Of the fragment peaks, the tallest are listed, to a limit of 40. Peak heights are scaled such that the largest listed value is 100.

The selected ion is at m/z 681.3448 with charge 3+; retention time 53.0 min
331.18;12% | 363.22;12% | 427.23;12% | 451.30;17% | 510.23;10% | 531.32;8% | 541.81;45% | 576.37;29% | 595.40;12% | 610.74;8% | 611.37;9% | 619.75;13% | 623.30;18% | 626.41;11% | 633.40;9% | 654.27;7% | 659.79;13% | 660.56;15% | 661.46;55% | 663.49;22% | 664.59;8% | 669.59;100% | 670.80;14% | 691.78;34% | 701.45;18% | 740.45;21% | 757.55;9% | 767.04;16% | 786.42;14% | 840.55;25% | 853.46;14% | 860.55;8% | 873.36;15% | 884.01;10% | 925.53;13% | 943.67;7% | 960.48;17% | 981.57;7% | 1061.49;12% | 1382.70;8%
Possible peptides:
1. [+304.2071]-SAYGGLQTSSYLM[+15.9949]STR | 0.99
Mods: a TMTpro tag on the N-terminus and oxidation on M13
Monoisotopic mass: 2041.0111 Da
Mass error: +0.7 ppm
Intensity explained: 50%
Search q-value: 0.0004
Neutral mass: 2041.013 Da
Order taken from the database: S1-Y3, T15-R16
Labelled peaks:
331.18;12% unknown | 363.22;12% y3 | 427.23;12% b6²⁺ | 451.30;17% unknown | 510.23;10% y4 | 531.32;8% y9²⁺ | 541.81;45% b8²⁺ | 576.37;29% b9-H2O²⁺ | 595.40;12% y10²⁺ | 610.74;8% unknown | 611.37;9% unknown | 619.75;13% b10-H2O²⁺ | 623.30;18% y5 | 626.41;11% b3 | 633.40;9% unknown | 654.27;7% unknown | 659.79;13% unknown | 660.56;15% unknown | 661.46;55% unknown | 663.49;22% unknown | 664.59;8% unknown | 669.59;100% unknown | 670.80;14% unknown | 691.78;34% unknown | 701.45;18% b11-H2O²⁺ | 740.45;21% b5 | 757.55;9% unknown | 767.04;16% b12²⁺ | 786.42;14% y6 | 840.55;25% b13²⁺ | 853.46;14% b6 | 860.55;8% unknown | 873.36;15% y7 | 884.01;10% b14²⁺ | 925.53;13% b15-H2O²⁺ | 943.67;7% unknown | 960.48;17% y8 | 981.57;7% b7 | 1061.49;12% y9 | 1382.70;8% unknown

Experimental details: Sample species: Homo sapiens. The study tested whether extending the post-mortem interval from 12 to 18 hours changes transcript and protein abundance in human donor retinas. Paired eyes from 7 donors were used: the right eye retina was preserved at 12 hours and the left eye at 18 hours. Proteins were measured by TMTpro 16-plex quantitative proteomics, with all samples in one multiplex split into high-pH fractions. Recorded for this sample: material: retina (macular punch inferior to fovea); mixed in multiplex: post-mortem interval 12 h and 18 h, 7 donors; fraction: high pH fraction 26% acetonitrile. Protein digestion was performed with trypsin. Note that the data were acquired on Orbitrap Eclipse with CID fragmentation. Fragment tolerance: 0.5 m/z.